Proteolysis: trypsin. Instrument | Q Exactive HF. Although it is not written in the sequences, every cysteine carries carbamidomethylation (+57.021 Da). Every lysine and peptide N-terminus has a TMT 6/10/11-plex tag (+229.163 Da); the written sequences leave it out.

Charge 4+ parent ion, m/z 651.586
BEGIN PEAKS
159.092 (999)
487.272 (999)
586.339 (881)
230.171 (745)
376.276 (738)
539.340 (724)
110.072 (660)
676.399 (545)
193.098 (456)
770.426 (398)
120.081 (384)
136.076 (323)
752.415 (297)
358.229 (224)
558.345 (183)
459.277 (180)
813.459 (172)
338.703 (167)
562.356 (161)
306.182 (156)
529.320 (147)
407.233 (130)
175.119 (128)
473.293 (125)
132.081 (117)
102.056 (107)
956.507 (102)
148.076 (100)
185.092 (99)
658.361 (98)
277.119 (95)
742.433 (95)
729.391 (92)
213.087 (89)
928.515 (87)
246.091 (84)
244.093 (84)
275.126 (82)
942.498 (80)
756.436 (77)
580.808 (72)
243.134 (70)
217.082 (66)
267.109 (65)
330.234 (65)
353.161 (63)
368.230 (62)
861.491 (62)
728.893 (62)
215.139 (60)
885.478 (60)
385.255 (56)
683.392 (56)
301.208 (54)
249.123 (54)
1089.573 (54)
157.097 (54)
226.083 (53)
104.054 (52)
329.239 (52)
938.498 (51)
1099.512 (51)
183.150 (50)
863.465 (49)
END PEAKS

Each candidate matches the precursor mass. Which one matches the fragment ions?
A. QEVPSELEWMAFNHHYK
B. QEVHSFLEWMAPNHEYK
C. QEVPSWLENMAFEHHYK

Pick C, QEVPSWLENMAFEHHYK.

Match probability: 0.99
Explained peaks:
102.056: imm E
104.054: imm M
110.072: imm H
120.081: imm F
136.076: imm Y
157.097: int. PS-CO
159.092: imm W
185.092: int. PS
215.139: int. LE-CO
226.083: int. EN-H2O
230.171: tag ion
243.134: int. LE
244.093: int. EN
246.091: int. NM
249.123: int. FE-CO
267.109: int. EH
275.126: int. HH
277.119: int. FE
330.234: a(1)
338.703: y(3)++
358.229: b(1)
376.276: y(1)
407.233: y(4)++
459.277: a(2)
487.272: b(2)
539.340: y(2)
558.345: a(3)
580.808: y(7)++
586.339: b(3)
676.399: y(3)
683.392: b(4)
742.433: a(5)
752.415: b(5)-H2O
770.426: b(5)
813.459: y(4)
928.515: a(6)
938.498: b(6)-H2O
942.498: y(5)
956.507: b(6)
1089.573: y(6)